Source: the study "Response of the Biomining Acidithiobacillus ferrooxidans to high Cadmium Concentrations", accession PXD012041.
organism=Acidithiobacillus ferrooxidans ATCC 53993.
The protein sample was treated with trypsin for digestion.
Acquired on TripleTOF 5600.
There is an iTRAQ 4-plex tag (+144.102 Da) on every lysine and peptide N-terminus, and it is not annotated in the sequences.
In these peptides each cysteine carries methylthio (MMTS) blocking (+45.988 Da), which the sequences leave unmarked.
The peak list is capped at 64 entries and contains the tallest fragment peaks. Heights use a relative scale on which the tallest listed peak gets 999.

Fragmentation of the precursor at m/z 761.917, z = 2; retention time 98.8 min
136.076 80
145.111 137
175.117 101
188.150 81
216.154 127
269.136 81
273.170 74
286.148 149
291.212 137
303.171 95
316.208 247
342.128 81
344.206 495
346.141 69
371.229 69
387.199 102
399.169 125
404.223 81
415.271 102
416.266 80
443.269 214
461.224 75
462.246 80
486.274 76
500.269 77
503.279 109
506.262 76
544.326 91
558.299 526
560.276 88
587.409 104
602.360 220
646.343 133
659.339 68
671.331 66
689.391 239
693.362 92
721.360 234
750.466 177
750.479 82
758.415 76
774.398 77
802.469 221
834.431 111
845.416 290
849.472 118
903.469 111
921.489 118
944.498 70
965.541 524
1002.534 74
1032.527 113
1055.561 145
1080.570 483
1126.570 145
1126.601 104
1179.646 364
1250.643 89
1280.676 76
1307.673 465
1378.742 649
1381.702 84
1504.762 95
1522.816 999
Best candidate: AGAVDYLSVVTQR
Probability: 0.99
Also possible: nothing close
Mods: only the fixed ones | Intensity explained: 50% | Backbone bonds with an ion: 10 of 12 | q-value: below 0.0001 | Source protein: RND transporter (DN052_00075, A0A2W1K4B4) | Species: Acidithiobacillus ferrooxidans
Peak identities:
136.076 80 imm(Y)
145.111 137 ?
175.117 101 y1
188.150 81 a1
216.154 127 ?
269.136 81 ?
273.170 74 b2
286.148 149 y2-NH3
291.212 137 ?
303.171 95 ?
316.208 247 a3
342.128 81 ?
344.206 495 b3
346.141 69 ?
371.229 69 ?
387.199 102 y3-NH3
399.169 125 ?
404.223 81 y3
415.271 102 ?
416.266 80 ?
443.269 214 b4
461.224 75 ?
462.246 80 ?
486.274 76 y4-NH3
500.269 77 ?
503.279 109 ?
506.262 76 ?
544.326 91 ?
558.299 526 b5
560.276 88 ?
587.409 104 ?
602.360 220 y5
646.343 133 ?
659.339 68 ?
671.331 66 ?
689.391 239 y6
693.362 92 a6
721.360 234 b6
750.466 177 ?
750.479 82 ?
758.415 76 ?
774.398 77 ?
802.469 221 y7
834.431 111 b7
845.416 290 ?
849.472 118 ?
903.469 111 b8-H2O
921.489 118 b8
944.498 70 ?
965.541 524 y8
1002.534 74 b9-H2O
1032.527 113 ?
1055.561 145 ?
1080.570 483 y9
1126.570 145 ?
1126.601 104 ?
1179.646 364 y10
1250.643 89 ?
1280.676 76 ?
1307.673 465 y12
1378.742 649 ?
1381.702 84 ?
1504.762 95 ?
1522.816 999 ?